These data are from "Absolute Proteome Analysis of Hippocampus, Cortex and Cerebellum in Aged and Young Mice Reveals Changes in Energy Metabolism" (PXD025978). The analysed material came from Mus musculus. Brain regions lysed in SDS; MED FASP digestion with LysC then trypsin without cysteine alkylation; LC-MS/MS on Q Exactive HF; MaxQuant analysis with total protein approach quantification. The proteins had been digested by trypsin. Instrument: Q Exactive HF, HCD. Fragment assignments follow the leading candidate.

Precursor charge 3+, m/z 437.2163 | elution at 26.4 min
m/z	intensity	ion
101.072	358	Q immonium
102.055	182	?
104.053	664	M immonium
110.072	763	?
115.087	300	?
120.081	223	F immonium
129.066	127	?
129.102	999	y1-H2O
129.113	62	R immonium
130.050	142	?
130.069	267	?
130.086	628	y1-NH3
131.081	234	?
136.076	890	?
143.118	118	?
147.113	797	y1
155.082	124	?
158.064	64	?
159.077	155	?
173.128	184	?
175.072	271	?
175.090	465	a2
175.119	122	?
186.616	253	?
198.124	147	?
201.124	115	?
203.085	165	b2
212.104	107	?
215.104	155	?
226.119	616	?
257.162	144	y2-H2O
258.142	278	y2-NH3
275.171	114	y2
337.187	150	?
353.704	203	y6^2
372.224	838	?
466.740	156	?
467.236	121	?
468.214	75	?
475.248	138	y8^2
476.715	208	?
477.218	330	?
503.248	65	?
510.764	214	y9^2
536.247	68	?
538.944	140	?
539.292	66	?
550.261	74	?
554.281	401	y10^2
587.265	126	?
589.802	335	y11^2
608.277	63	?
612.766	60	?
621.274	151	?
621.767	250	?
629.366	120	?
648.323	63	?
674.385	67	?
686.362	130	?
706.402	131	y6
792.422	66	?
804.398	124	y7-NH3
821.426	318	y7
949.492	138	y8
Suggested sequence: MASAQDARFGQK
Estimated confidence: 99%
Lower-ranked matches: -
Theoretical neutral mass: 1308.6245 Da; Precursor mass error: +2.0 ppm; Explained intensity: 44%; Backbone bonds with an ion: 8 of 11